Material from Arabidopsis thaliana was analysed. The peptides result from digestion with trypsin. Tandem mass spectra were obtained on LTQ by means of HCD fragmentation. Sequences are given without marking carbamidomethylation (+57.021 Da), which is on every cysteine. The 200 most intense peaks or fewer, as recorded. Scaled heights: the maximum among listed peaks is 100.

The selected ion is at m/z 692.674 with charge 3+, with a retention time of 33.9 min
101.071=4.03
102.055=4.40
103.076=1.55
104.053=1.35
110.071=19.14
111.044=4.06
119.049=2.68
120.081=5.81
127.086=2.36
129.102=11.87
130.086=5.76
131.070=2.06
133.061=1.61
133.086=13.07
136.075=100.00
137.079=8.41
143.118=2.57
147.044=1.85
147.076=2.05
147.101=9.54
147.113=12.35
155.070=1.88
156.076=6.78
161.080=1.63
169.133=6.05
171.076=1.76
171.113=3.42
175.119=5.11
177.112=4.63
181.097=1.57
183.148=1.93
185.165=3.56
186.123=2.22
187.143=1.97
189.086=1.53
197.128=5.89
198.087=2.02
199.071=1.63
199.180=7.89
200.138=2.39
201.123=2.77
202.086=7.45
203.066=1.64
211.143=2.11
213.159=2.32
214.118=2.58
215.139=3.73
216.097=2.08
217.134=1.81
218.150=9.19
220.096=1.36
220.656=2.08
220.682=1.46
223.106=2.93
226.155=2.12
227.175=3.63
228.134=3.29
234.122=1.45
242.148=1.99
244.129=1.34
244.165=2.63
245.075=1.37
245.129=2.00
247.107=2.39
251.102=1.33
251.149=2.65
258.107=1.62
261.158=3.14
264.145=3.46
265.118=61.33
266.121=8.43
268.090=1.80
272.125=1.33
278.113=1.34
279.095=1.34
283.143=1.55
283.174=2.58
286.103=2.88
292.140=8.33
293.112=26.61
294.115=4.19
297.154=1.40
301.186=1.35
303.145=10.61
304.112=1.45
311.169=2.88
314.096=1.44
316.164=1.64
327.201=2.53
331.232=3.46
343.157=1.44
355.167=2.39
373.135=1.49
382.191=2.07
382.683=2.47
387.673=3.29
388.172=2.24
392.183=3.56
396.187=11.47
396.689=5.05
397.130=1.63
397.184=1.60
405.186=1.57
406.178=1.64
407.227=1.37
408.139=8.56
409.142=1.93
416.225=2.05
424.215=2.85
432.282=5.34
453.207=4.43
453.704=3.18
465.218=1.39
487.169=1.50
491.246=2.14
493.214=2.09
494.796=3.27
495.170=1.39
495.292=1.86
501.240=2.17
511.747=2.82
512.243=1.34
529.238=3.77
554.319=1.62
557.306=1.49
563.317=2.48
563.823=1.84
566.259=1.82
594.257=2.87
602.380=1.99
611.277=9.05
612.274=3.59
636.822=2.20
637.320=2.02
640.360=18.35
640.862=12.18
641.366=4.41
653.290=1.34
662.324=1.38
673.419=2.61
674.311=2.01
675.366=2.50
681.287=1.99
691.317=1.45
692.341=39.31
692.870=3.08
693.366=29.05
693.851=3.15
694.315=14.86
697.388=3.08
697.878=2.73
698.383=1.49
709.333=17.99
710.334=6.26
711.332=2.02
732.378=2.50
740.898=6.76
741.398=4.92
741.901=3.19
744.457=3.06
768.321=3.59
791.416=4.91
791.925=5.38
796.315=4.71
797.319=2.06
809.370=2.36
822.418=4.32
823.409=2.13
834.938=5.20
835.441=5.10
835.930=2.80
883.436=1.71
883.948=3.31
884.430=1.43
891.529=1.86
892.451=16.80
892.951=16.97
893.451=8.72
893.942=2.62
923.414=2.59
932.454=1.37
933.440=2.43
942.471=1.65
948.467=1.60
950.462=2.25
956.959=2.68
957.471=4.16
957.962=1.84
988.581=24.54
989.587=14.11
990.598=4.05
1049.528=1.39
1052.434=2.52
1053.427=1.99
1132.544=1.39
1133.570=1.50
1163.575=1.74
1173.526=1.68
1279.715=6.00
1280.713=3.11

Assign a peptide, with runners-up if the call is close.
YEDSTSNPGHPFAAGITLAK - 99%

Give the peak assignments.
mz,ion
102.055,E immonium
110.071,H immonium
120.081,F immonium
129.102,y1-H2O
130.086,y1-NH3
136.075,Y immonium
137.079,Y immonium isotope
143.118,internal GI-CO
147.113,y1
171.076,internal ST-H2O
171.113,internal GI
187.143,internal IT-CO
189.086,internal ST
197.128,internal IT-H2O
200.138,y2-H2O
201.123,y2-NH3
203.066,internal DS
215.139,internal IT
217.134,internal PF-CO
218.150,y2
242.148,internal AGI
245.075,internal ED
245.129,internal PF
265.118,a2
266.121,a2 isotope
286.103,internal DST-H2O
292.140,internal PGH
293.112,b2
294.115,b2 isotope
304.112,internal DST
316.164,internal PFA
331.232,y3
408.139,b3
409.142,b3 isotope
432.282,y4
494.796,y10^2+
495.170,b4
554.319,y11-H2O^2+
557.306,internal PFAAGI
563.317,y11^2+
563.823,y11^2+ isotope
602.380,y6
640.360,y13^2+
640.862,y13^2+ isotope
641.366,y13^2+ 2nd isotope
673.419,y7
697.388,y14^2+
732.378,y15-NH3^2+
740.898,y15^2+
741.398,y15^2+ isotope
741.901,y15^2+ 2nd isotope
744.457,y8
791.416,y16^2+
791.925,y16^2+ isotope
834.938,y17^2+
835.441,y17^2+ isotope
883.436,y18-H2O^2+
883.948,y18-NH3^2+
891.529,y9
892.451,y18^2+
892.951,y18^2+ isotope
893.451,y18^2+ 2nd isotope
948.467,y19-NH3^2+
988.581,y10
989.587,y10 isotope
990.598,y10 2nd isotope
1279.715,y13
1280.713,y13 isotope

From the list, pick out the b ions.
b2, b3 and b4.

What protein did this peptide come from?
Calcium-dependent lipid-binding family protein (At1g48090, A0A1P8AMQ1), residues 181 to 200 (other genes whose proteins hold it: 3).

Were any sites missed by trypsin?
Zero missed sites.